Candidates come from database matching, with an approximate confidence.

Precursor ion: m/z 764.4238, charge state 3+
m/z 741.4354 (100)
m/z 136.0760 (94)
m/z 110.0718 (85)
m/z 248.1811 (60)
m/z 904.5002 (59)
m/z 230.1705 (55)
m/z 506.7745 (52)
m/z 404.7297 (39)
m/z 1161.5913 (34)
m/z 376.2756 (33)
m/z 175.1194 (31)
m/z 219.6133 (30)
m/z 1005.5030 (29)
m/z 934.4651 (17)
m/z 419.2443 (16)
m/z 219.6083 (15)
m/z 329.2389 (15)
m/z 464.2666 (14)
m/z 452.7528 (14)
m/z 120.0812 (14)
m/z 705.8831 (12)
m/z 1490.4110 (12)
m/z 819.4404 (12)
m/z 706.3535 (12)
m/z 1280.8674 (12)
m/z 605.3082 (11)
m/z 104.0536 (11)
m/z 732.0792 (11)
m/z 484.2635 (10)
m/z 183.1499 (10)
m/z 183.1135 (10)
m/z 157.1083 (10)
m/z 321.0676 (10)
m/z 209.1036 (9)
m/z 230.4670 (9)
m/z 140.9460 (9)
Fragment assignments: M immonium at 104.0536, Y immonium at 136.0760, y1-H2O+ at 157.1083, y1+ at 175.1194, cleaved tag at 230.1705, b1+ at 329.2389, y3+ at 419.2443, y5+ at 605.3082, y6+ at 706.3535, b5+ at 741.4354, y7+ at 819.4404, b6+ at 904.5002, y8+ at 934.4651, y9+ at 1005.5030, y11+ at 1161.5913
Top hit: (tmt)-VTPVDYLLGVADLTGELMR - 99%
Modified residues: a TMT 6/10/11-plex tag on the N-terminus; Monoisotopic mass: 2290.2446 Da; Matched intensity: 52%; Backbone bonds with an ion: 11 of 18; Species: Homo sapiens; Measured neutral mass: 2290.250 Da; Order taken from the database: T2-D5, G9-V10, G15-E16, L17-M18

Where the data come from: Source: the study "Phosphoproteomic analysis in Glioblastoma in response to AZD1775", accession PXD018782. Organism: Homo sapiens. Digest: trypsin. Ion dissociation was performed by HCD.